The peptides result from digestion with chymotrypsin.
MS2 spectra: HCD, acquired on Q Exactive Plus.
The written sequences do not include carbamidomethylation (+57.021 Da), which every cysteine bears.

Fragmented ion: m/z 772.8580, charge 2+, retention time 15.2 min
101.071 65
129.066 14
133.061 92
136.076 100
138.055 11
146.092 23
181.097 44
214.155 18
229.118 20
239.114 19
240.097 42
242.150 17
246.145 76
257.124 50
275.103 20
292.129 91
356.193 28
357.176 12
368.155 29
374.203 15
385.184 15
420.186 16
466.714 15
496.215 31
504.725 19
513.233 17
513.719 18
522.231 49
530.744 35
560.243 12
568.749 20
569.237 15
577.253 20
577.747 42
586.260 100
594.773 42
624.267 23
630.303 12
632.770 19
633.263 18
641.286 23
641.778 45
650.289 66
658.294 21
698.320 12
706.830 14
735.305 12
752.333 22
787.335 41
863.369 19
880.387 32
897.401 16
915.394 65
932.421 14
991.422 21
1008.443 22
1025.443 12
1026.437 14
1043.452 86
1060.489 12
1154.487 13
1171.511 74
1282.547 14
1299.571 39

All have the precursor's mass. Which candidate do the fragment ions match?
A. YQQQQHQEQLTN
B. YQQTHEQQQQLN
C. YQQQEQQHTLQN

B
The counts of b and y ions that match are 4 for A, 15 for B and 7 for C.

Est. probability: 99%
Fragment assignments: 133.061 = y_1 | 246.145 = y_2 | 374.203 = y_3 | 292.129 = b_2 | 420.186 = b_3 | 658.294 = b_5 | 787.335 = b_6 | 915.394 = b_7 | 1043.452 = b_8 | 522.231 = b_8++ | 1171.511 = b_9 | 586.260 = b_9++ | 1299.571 = b_10 | 650.289 = b_10++ | 706.830 = b_11++ | 229.118 = y_2-NH3 | 356.193 = y_3-H2O | 357.176 = y_3-NH3 | 275.103 = b_2-NH3 | 1025.443 = b_8-H2O | 513.719 = b_8-NH3++ | 1154.487 = b_9-NH3 | 577.253 = b_9-H2O++ | 577.747 = b_9-NH3++ | 1282.547 = b_10-NH3 | 641.286 = b_10-H2O++ | 641.778 = b_10-NH3++ | 698.320 = b_11-NH3++ | 630.303 = a_5 | 214.155 = int(QL-CO) | 239.114 = int(TH) | 242.150 = int(QL) | 257.124 = int(QQ) | 368.155 = int(THE) | 385.184 = int(QQQ) | 496.215 = int(QTHE) | 101.071 = imm(Q) | 136.076 = imm(Y)